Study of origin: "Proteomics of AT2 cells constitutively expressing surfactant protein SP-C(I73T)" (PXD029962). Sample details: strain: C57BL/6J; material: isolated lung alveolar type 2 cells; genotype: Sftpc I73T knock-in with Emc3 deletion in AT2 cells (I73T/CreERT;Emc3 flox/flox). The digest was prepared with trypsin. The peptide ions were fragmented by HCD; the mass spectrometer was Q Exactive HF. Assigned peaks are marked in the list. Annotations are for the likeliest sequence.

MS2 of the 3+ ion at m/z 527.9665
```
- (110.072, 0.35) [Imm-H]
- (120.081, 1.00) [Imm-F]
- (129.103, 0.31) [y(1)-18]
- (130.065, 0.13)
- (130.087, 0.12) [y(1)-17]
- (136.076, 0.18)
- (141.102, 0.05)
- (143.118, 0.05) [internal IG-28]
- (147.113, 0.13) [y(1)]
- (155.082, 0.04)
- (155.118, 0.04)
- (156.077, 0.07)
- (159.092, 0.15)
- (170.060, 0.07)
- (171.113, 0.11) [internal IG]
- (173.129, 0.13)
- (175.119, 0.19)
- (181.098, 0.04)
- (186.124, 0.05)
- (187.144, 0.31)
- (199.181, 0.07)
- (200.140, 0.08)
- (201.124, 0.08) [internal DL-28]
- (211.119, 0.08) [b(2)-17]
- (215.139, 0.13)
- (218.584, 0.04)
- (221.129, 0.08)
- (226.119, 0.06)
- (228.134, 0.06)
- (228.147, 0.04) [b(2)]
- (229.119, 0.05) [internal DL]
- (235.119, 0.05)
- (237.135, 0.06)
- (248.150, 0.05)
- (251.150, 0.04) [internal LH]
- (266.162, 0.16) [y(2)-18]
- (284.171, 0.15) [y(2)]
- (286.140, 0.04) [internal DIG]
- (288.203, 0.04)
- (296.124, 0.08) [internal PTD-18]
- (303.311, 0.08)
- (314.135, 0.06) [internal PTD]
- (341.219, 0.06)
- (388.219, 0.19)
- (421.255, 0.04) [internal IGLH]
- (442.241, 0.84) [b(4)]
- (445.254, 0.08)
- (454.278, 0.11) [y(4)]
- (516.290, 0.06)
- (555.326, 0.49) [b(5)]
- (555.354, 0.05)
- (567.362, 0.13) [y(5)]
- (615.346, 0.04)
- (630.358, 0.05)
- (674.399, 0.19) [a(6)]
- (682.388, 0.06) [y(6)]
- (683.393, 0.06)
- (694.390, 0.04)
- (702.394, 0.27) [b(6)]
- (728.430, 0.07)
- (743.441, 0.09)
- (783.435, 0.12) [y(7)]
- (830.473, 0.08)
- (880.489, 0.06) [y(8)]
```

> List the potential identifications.
ARVDLFPTDIGLHK (very high)

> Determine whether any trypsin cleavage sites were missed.
Yes, 1; the enzyme did not cut after R2.

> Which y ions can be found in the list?
y1, y2, y4, y5, y6, y7 and y8.

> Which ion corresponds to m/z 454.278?
Peak at m/z 454.278, assigned y(4): the last 4 residues (GLHK), charge 1+.